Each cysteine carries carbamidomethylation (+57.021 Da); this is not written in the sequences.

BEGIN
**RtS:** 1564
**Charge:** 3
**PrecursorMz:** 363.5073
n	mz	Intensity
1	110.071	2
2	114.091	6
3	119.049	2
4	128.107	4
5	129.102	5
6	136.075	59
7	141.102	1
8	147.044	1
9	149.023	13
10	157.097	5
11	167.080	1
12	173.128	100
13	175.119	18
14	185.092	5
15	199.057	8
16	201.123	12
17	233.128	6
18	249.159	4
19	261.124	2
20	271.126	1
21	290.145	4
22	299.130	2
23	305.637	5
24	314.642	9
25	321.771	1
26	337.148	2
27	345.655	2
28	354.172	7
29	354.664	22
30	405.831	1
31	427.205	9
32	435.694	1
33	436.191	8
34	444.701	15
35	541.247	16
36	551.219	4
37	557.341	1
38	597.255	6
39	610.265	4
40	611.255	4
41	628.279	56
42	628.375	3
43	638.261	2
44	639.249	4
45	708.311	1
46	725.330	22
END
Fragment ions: 173.128 = a2, 136.075 = imm. Y, 628.279 = y5, 725.330 = y6, 175.119 = y1, 541.247 = y4, 444.701 = y7²⁺, 201.123 = b2, 427.205 = y3, 314.642 = y5²⁺, 436.191 = y7-NH3²⁺, 233.128 = internal-YP-CO, 157.097 = internal-PS-CO, 305.637 = y5-H2O²⁺, 185.092 = internal-PS, 610.265 = y5-H2O, 551.219 = internal-PSNHD, 611.255 = y5-NH3, 290.145 = y2, 261.124 = internal-YP, 110.071 = imm. H, 708.311 = y6-NH3, 271.126 = y4²⁺, 435.694 = y7-H2O²⁺, 167.080 = internal-PS-H2O
Ranked matches:
  SLYPSNHDR	99%
PTMs: none
Chemical formula: C46H69N15O16
Calculated mass: 1087.5047 Da
Mass error: -4.2 ppm
Cleavages seen: 7 of 8
Protein: Leucine-rich repeats and immunoglobulin-like domains protein 1 (LRIG1, Q96JA1)
Taxon: Homo sapiens
Observed mass: 1087.500 Da
Order not shown by the fragments: S1-L2

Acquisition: The sample was sourced from Homo sapiens. Spectra were acquired by HCD fragmentation.